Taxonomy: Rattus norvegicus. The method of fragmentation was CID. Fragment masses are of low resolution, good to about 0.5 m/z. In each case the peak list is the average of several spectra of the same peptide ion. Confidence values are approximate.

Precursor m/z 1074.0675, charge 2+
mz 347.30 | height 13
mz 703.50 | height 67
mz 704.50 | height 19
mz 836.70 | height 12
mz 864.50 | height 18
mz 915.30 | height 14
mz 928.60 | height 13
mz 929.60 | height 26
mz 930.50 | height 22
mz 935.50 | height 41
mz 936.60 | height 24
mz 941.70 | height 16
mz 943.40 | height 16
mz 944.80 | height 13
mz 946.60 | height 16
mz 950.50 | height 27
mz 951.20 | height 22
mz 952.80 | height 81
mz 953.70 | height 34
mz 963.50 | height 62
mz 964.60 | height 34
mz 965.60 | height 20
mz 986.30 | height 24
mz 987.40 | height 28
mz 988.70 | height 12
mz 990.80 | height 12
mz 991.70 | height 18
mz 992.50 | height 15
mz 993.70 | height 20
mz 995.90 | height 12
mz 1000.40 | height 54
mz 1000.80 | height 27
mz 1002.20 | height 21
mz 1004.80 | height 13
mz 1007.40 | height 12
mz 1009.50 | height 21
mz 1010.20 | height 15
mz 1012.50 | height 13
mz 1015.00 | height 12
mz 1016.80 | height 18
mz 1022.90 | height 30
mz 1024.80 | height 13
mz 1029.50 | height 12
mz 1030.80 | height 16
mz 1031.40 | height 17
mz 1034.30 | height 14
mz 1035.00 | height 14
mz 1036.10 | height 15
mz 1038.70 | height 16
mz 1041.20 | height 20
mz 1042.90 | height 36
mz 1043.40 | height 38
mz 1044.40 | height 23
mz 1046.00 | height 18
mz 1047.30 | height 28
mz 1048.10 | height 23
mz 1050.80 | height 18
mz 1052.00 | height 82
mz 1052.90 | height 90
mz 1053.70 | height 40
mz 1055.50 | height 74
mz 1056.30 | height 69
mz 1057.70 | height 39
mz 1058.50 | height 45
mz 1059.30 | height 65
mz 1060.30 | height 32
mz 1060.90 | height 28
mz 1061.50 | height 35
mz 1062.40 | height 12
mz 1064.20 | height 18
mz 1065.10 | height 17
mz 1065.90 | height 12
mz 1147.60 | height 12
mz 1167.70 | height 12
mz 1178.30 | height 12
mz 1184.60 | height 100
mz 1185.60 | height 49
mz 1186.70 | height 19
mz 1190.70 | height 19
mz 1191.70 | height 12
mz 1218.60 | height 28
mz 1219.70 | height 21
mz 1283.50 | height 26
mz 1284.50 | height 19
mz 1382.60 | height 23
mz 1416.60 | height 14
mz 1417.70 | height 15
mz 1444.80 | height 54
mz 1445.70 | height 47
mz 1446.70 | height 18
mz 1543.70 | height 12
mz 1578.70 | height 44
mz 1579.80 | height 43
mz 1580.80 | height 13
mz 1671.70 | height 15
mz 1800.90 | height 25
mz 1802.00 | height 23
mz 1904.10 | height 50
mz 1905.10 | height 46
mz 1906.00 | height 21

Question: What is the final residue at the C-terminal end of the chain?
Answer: R, that is, arginine.

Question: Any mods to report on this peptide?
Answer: Negative.

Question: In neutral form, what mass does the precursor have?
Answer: Mass (neutral) 2146.120 Da, computed as (m/z − 1.00728) × 2.

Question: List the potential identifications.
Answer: SRPPMPVVVPSAPEVQEATR (almost certain)

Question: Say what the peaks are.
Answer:
347.30,y3
703.50,y6
929.60,y8
1000.40,y9
1184.60,y11
1283.50,y12
1382.60,y13
1578.70,y15
1904.10,y18
952.80,y18^2
1030.80,y19^2
864.50,b8
963.50,b9
1147.60,b11
1218.60,b12
1444.80,b14
1543.70,b15
1671.70,b16
1800.90,b17
946.60,b9-NH3
704.50,y6 M+1
964.60,b9 M+1
1185.60,y11 M+1
1219.70,b12 M+1
1284.50,y12 M+1
1445.70,b14 M+1
1579.80,y15 M+1
1802.00,b17 M+1
1905.10,y18 M+1

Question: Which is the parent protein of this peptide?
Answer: Neogenin (Neo1, P97603), residues 1324 to 1343.

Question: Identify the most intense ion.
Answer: The peak at m/z 1184.60 is y11: the last 11 residues (PSAPEVQEATR), charge 1+.

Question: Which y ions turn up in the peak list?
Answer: y3, y6, y8, y9, y11, y12, y13, y15, y18 and y19.

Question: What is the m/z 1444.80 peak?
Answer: The peak at m/z 1444.80 belongs to b14, i.e. the first 14 residues (SRPPMPVVVPSAPE), charge 1+.